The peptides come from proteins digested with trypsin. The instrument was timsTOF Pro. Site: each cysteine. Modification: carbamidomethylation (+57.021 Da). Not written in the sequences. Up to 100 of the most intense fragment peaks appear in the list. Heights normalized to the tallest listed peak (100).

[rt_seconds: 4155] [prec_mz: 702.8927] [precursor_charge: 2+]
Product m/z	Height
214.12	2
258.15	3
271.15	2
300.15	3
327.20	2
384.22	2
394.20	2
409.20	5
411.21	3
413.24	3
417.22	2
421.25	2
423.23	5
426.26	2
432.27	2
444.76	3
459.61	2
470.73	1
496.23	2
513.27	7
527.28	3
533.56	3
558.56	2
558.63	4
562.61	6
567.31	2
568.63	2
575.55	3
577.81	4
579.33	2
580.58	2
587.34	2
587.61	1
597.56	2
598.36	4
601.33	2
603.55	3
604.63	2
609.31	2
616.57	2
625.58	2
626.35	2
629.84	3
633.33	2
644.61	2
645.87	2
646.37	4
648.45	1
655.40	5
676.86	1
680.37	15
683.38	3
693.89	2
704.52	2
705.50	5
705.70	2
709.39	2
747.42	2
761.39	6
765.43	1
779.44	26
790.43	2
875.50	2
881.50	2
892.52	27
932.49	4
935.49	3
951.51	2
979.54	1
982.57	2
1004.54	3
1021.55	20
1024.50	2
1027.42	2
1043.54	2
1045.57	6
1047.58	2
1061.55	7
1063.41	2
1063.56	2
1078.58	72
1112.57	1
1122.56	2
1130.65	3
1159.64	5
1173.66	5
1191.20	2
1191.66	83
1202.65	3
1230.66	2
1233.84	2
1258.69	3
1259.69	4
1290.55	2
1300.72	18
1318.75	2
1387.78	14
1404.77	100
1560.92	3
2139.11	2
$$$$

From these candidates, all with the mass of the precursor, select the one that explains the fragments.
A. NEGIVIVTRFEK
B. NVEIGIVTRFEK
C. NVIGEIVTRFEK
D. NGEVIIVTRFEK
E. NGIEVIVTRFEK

C, peptide NVIGEIVTRFEK. Number of matched b and y ions: 11 for A, 13 for B, 17 for C, 11 for D and 11 for E.

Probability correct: 99%
What each peak is: 214.12 b2, 258.15 y2-H2O, 300.15 internal-IGE, 327.20 b3, 384.22 b4, 413.24 internal-IGEI, 423.23 y3, 496.23 b5-NH3, 513.27 b5, 579.33 y4, 587.34 y10-H2O++, 609.31 b6-NH3, 626.35 b6, 629.84 b11++, 645.87 y11++, 680.37 y5, 693.89 p-H2O++, 779.44 y6, 875.50 y7-NH3, 892.52 y7, 982.57 b9, 1004.54 y8-NH3, 1021.55 y8, 1061.55 y9-NH3, 1078.58 y9, 1173.66 y10-H2O, 1191.66 y10, 1258.69 b11, 1259.69 b11 isotope